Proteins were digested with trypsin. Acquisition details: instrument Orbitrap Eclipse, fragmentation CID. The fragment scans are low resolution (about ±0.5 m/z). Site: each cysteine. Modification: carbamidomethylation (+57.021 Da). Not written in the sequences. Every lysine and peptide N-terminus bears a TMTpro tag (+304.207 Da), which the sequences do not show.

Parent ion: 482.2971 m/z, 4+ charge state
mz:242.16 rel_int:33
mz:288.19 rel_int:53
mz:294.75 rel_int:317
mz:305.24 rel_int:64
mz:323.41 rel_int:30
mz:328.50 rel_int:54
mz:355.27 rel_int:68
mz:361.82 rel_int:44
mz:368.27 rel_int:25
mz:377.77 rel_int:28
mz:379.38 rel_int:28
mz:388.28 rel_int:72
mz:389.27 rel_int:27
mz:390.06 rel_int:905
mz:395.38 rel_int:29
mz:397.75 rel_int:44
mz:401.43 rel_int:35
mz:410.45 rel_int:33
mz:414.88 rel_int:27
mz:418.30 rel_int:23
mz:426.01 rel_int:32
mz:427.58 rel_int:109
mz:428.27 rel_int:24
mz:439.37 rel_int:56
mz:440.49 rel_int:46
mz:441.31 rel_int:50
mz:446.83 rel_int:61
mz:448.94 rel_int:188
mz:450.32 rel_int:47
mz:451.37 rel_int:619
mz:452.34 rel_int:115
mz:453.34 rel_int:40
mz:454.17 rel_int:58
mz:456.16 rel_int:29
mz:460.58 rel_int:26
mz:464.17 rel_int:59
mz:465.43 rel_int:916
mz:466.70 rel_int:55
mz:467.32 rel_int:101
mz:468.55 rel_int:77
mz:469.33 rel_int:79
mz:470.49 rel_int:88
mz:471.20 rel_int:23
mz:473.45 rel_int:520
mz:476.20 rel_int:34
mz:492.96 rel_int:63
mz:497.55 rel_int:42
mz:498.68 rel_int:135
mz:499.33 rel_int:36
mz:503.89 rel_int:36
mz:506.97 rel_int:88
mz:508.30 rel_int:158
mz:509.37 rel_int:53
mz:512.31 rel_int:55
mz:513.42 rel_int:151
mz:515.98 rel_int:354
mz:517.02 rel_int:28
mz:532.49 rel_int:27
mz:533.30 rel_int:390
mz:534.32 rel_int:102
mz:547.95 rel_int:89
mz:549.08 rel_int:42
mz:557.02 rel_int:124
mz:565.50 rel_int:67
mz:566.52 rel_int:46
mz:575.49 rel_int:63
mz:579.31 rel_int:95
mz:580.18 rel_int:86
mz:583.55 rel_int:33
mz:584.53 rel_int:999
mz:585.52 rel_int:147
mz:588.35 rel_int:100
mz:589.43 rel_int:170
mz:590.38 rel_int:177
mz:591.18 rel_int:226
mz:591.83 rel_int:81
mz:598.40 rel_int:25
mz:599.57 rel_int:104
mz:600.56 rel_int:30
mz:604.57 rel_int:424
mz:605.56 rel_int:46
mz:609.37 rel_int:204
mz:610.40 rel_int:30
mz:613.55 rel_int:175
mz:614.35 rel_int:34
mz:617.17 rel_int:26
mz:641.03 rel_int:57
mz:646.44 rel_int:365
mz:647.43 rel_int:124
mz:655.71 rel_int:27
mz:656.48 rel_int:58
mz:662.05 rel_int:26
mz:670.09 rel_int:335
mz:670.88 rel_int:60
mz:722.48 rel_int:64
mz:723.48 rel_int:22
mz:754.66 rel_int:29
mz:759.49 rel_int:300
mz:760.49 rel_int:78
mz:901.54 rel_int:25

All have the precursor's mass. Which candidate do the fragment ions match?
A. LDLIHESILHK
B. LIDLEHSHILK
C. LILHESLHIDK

(A)
Matched fragment ions of the b and y series: 22 for A, 14 for B and 11 for C.

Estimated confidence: near certain, 99%
Explained peaks:
- 294.75: y2^2
- 390.06: y7^3
- 418.30: b1
- 448.94: b5^2
- 451.37: y1
- 452.34: y1 M+1
- 465.43: y9^3
- 506.97: y6-18^2
- 513.42: b6^2
- 515.98: y6^2
- 533.30: b2
- 534.32: b2 M+1
- 547.95: b7-18^2
- 557.02: b7^2
- 584.53: y7^2
- 588.35: y2
- 604.57: b8-18^2
- 613.55: b8^2
- 646.44: b3
- 647.43: b3 M+1
- 670.09: b9^2
- 759.49: b4
- 760.49: b4 M+1
- 901.54: y5